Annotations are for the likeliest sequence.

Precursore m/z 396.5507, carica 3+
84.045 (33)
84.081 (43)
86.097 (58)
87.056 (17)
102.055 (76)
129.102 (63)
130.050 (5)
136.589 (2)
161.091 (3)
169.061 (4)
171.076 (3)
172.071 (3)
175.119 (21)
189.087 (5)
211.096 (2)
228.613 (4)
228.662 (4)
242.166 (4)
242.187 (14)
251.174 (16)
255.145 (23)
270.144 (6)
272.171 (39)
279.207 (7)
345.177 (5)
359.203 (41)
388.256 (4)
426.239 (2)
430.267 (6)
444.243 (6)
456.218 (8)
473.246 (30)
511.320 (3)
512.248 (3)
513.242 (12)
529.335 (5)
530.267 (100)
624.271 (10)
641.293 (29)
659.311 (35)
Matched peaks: 530.267 [y5]; 102.055 [imm E]; 86.097 [imm L/I]; 84.081 [imm K-NH3]; 359.203 [y3]; 272.171 [y2]; 659.311 [y6]; 84.045 [imm E-H2O]; 473.246 [y4]; 641.293 [y6-H2O]; 255.145 [y2-NH3]; 175.119 [y1]; 87.056 [imm N]; 242.187 [b2]; 513.242 [y5-NH3]; 456.218 [y4-NH3]; 430.267 [b4]; 189.087 [internal TS]; 529.335 [b5]; 228.613 [y4-NH3++]; 171.076 [internal TS-H2O]; 511.320 [b5-H2O]; 161.091 [internal TS-CO]; 172.071 [internal GN]; 136.589 [y2++]
Possible peptides:
* LKTSVEGNSPR, secure, 98%
Error: -0.3 ppm; Matched intensity: 81%; Backbone bonds with an ion: 8 of 10; Protein: Uncharacterized protein (NVIE_014250, A0A060HK41); Position in protein: 104-114; Protein's organism: Nitrososphaera viennensis; Measured neutral mass: 1186.630 Da

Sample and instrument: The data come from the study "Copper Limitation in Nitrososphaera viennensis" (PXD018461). Taxonomy: Nitrososphaera viennensis EN76. Recorded for this sample: strain: EN76; material: cells; treatment: copper limitation (TETA chelator); time: 13 days; extract: TRIzol protein extract. Proteins were cut into peptides with trypsin. Tandem mass spectra were obtained on Q Exactive Plus. The peak lists were processed by MaxQuant, which moves fragments of known charge to their 1+ m/z.